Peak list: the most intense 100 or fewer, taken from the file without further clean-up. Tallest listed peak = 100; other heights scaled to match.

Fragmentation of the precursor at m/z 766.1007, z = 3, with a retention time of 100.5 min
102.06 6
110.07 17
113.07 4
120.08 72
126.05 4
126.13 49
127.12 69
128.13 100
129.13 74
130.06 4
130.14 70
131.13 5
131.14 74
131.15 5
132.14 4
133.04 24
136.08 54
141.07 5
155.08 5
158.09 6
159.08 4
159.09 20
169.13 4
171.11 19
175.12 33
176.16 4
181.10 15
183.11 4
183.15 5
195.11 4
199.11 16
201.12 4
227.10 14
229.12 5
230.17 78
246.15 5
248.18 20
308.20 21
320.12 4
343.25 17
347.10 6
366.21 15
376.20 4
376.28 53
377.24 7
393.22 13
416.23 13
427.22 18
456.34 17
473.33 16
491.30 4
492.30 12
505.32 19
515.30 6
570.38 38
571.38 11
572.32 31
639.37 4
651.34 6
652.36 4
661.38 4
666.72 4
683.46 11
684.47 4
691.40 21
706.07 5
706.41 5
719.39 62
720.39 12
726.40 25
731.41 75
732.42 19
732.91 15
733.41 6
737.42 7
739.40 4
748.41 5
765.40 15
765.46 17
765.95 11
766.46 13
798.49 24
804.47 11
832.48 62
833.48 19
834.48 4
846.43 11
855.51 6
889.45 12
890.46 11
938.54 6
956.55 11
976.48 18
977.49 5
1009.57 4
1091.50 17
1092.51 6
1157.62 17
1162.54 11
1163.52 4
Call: [TMT6plex]-ADVGFLPPLPTLDPEEK[TMT6plex]
Conf.: very strong
Chemical formula: C101[13C]8H172N20[15N]2O31
Calculated mass: 2295.2768 Da
Explained intensity: 60%
Protein: Albumin domain-containing protein (AFM, A0ABI7XFI2)
Location: 131-147
Species: Felis catus
Order not fixed by the main ion series: A1-D2, P7-L9, P10-L12, P14-E15
Assigned peaks: immonium E (102.06), immonium F (120.08), reporter ion (126.13), reporter ion (127.12), reporter ion (128.13), reporter ion (129.13), reporter ion (130.14), reporter ion (131.14), reporter ion (131.15), reporter ion M+1 (132.14), tag ion (230.17), internal LPP (308.20), y4++ (366.21), y1 (376.28), b2 (416.23), internal PTLD (427.22), y2 (505.32), b3 (515.30), b4 (572.32), a5 (691.40), b5 (719.39), b5 M+1 (720.39), y4 (731.41), y4 M+1 (732.42), y11++ (732.91), y11++ M+1 (733.41), b6 (832.48), b6 M+1 (833.48), b6 M+2 (834.48), y5 (846.43), y8 (1157.62)

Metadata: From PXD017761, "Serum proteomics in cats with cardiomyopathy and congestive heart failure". The sample is from Felis catus. Sample conditions: material: serum. Proteolysis: trypsin. The instrument used was Q Exactive.